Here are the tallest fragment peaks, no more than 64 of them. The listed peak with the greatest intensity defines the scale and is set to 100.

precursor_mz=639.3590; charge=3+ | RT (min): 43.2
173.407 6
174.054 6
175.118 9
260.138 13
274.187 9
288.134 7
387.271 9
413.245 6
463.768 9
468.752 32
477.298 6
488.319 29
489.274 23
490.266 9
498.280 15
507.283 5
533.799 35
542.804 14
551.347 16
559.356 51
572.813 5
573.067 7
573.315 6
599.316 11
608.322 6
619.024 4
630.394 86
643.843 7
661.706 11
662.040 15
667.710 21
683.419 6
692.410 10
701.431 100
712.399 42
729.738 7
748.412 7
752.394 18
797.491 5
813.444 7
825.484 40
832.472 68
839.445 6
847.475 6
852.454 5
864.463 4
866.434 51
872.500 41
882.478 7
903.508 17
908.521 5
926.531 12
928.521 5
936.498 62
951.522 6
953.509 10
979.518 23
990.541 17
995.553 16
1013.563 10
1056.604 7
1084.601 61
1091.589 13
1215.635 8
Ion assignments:
ion	m/z
y1 +R	175.12
y2 +V	274.19
y3 +L	387.27
y4 +T	488.32
y5 +A	559.36
y6 +A	630.39
y7 +A	701.43
y8 +M	832.47
y9 +A	903.51
y10 +S	990.54
y11 +T	1091.59
b5	599.32
b6 +I	712.40
b7 +I	825.48
b7++	413.25
b8 +T	926.53
b8++	463.77
b9 +S	1013.56
b9++	507.28
b10 +A	1084.60
b10++	542.80
b11 +M	1215.64
b11++	608.32
b12++ +A	643.84
y7-H2O	683.42
b8-H2O	908.52
b9-H2O	995.55
b9-H2O++	498.28
b10-H2O++	533.80
a7	797.49
a10	1056.60
Rank 1: AIREEIITSAMAAATLVR
Confidence: very strong, 99%
PTMs: none | Elemental formula: C82H146N24O26S | Theoretical neutral mass: 1915.0561 Da | Precursor error: -0.5 ppm | Share of listed intensity explained: 61% | Bonds covered: 13 of 17 | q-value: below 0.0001 | Protein: Putative hydrolase YutF (yutF, A0A0D8FXI2) | Protein's organism: Ferrimicrobium acidiphilum

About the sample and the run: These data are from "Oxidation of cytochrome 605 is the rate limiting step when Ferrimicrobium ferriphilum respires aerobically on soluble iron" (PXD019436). The sample was sourced from Ferrimicrobium acidiphilum DSM 19497. Peptides were produced with trypsin as the protease. Acquired on Orbitrap Fusion with HCD.